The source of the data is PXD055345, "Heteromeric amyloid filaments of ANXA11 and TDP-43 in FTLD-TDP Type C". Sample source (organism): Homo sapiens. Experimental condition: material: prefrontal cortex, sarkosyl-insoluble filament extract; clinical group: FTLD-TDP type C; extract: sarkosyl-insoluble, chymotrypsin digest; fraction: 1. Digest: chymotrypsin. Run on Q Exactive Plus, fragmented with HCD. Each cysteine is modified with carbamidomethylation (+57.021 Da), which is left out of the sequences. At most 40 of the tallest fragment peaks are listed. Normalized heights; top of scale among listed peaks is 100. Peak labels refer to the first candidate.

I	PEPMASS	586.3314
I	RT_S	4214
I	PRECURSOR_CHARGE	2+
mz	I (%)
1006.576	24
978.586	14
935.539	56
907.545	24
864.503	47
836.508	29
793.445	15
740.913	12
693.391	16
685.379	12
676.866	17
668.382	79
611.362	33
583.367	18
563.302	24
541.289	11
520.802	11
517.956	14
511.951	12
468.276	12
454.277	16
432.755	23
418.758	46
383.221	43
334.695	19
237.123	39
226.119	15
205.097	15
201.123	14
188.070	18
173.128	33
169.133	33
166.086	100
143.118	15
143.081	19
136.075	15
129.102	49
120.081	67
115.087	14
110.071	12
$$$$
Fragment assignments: y1 = 166.086, y2 = 237.123, b5 = 611.362, b6 = 668.382, b6^2 = 334.695, b7^2 = 383.221, b8 = 864.503, b8^2 = 432.755, b9 = 935.539, b9^2 = 468.276, b10 = 1006.576, a5 = 583.367, a8 = 836.508, a9 = 907.545, a10 = 978.586, AA-CO internal = 115.087, AA internal = 143.081, immonium F = 120.081
Putative peptide: VRQNIGPVAAF
Estimated probability: 0.99
Modified residues: none | Elemental formula: C53H86N16O14 | Error: -2.3 ppm | Cleavages seen: 6 of 10 | Protein match: Acyl-CoA synthetase short-chain family member 3, mitochondrial (ACSS3, Q9H6R3) | Position in protein: 623-633 | Taxon: Homo sapiens | Specificity: one end was not made by the enzyme | Residues whose order the peaks leave open: V1-I5